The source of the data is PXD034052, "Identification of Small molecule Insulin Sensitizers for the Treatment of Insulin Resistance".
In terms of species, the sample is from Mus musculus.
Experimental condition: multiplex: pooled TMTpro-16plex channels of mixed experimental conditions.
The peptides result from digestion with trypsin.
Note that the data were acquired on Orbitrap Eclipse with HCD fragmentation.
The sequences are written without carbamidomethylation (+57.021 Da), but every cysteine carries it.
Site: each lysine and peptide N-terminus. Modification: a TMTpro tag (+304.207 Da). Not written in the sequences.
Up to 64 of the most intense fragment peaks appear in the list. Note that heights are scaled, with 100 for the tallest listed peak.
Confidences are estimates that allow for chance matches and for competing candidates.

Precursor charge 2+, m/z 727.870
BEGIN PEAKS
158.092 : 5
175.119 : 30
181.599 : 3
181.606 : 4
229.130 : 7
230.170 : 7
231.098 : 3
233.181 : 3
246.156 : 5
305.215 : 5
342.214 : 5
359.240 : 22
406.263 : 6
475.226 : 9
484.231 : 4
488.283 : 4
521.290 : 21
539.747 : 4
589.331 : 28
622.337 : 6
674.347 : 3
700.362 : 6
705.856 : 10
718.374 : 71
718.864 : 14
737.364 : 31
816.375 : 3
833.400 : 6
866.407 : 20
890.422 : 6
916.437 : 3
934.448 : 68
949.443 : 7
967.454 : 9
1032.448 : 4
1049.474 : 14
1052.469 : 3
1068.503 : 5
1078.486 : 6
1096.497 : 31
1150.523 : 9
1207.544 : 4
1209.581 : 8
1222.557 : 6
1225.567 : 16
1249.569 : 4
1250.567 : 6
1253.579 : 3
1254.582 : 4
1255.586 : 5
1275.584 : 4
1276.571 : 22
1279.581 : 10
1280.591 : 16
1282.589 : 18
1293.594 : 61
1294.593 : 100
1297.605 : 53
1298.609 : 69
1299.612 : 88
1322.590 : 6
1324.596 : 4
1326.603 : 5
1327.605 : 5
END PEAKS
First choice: TDTDETELAR (very strong, 99%)
Molecular formula: C53[13C]7H100N14[15N]2O25 | Calculated mass: 1453.7221 Da | Backbone bonds with an ion: 9 of 9 | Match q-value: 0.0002 | Protein match: Eukaryotic translation initiation factor 2 subunit 1 (Eif2s1, Q6ZWX6) | Organism: Mus musculus
Peak assignments:
BEGIN PEAKS
158.092 : 5 [y1-NH3]
175.119 : 30 [y1]
181.599 : 3 [unassigned]
181.606 : 4 [unassigned]
229.130 : 7 [y2-NH3]
230.170 : 7 [unassigned]
231.098 : 3 [int ET]
233.181 : 3 [unassigned]
246.156 : 5 [y2]
305.215 : 5 [cleaved tag]
342.214 : 5 [y3-NH3]
359.240 : 22 [y3]
406.263 : 6 [b1]
475.226 : 9 [unassigned]
484.231 : 4 [unassigned]
488.283 : 4 [y4]
521.290 : 21 [b2]
539.747 : 4 [unassigned]
589.331 : 28 [y5]
622.337 : 6 [b3]
674.347 : 3 [unassigned]
700.362 : 6 [y6-H2O]
705.856 : 10 [unassigned]
718.374 : 71 [y6]
718.864 : 14 [prec-H2O 2+]
737.364 : 31 [b4]
816.375 : 3 [y7-NH3]
833.400 : 6 [y7]
866.407 : 20 [b5]
890.422 : 6 [unassigned]
916.437 : 3 [y8-H2O]
934.448 : 68 [y8]
949.443 : 7 [b6-H2O]
967.454 : 9 [b6]
1032.448 : 4 [y9-NH3]
1049.474 : 14 [y9]
1052.469 : 3 [unassigned]
1068.503 : 5 [a7]
1078.486 : 6 [b7-H2O]
1096.497 : 31 [b7]
1150.523 : 9 [unassigned]
1207.544 : 4 [unassigned]
1209.581 : 8 [b8]
1222.557 : 6 [unassigned]
1225.567 : 16 [unassigned]
1249.569 : 4 [unassigned]
1250.567 : 6 [unassigned]
1253.579 : 3 [unassigned]
1254.582 : 4 [unassigned]
1255.586 : 5 [unassigned]
1275.584 : 4 [unassigned]
1276.571 : 22 [unassigned]
1279.581 : 10 [unassigned]
1280.591 : 16 [unassigned]
1282.589 : 18 [unassigned]
1293.594 : 61 [unassigned]
1294.593 : 100 [unassigned]
1297.605 : 53 [unassigned]
1298.609 : 69 [unassigned]
1299.612 : 88 [unassigned]
1322.590 : 6 [unassigned]
1324.596 : 4 [unassigned]
1326.603 : 5 [unassigned]
1327.605 : 5 [unassigned]
END PEAKS